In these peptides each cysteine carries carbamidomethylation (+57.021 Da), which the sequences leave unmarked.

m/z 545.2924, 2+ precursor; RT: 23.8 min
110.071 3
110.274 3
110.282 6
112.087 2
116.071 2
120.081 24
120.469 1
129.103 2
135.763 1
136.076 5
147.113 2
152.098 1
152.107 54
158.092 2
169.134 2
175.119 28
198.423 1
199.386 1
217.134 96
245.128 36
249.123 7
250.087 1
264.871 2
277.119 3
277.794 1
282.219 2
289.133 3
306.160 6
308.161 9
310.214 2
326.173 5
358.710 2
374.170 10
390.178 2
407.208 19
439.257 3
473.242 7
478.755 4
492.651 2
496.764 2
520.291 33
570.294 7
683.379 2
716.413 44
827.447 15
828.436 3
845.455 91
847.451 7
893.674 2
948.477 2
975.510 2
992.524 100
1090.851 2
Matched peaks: 175.119 [y1 +R], 306.160 [y2 +M], 407.208 [y3 +T], 520.291 [y4 +L], 716.413 [y5 +K(cr)], 358.710 [y5^2], 845.455 [y6 +E], 992.524 [y7 +F], 496.764 [y7^2], 245.128 [b2 +PF], 374.170 [b3 +E], 570.294 [b4 +K(cr)], 683.379 [b5 +L], 158.092 [y1-17], 289.133 [y2-17], 390.178 [y3-17], 827.447 [y6-18], 828.436 [y6-17], 217.134 [a2], 249.123 [int FE-28], 277.119 [int FE], 282.219 [int K(cr)L-28], 308.161 [int EK(cr)-18], 310.214 [int K(cr)L], 326.173 [int EK(cr)], 439.257 [int EK(cr)L], 473.242 [int FEK(cr)], 112.087 [imm R-17], 120.081 [imm F]
Hits:
- PFEK(cr)LTMR: strong, 90%
Modifications: crotonylation on K4
Calculated mass: 1088.5689 Da
Mass error: +1.3 ppm
Share of listed intensity explained: 84%
Bond coverage: 7 of 7
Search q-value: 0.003
Residues whose order the peaks leave open: none

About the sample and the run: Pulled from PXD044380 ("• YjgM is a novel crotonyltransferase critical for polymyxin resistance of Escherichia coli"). The biological material was derived from Escherichia coli. The sample: material: whole-cell protein; genotype: wild type; extract: crotonyl-lysine peptide enrichment. Proteolysis: trypsin. Instrument: Q Exactive, HCD.